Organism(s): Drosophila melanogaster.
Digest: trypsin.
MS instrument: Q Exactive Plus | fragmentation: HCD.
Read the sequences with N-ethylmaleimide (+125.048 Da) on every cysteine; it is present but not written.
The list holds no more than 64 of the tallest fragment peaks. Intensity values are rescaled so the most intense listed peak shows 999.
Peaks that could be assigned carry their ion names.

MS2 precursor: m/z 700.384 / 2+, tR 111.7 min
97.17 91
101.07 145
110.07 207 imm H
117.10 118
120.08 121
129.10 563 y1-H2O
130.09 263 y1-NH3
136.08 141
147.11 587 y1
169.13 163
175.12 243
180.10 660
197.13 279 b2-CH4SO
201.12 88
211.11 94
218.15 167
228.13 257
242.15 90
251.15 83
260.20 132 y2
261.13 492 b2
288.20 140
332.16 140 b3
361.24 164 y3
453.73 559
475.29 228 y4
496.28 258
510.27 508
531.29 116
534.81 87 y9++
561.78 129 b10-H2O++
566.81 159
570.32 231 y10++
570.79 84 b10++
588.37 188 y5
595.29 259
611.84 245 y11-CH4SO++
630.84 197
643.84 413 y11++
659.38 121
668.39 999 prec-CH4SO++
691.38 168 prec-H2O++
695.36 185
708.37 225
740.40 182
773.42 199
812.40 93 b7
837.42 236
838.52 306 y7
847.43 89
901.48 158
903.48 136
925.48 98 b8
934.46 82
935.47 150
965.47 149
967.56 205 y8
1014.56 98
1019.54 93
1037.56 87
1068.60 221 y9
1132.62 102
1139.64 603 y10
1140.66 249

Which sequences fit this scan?
LM[+15.9949]ATEHLLNTLK (0.99)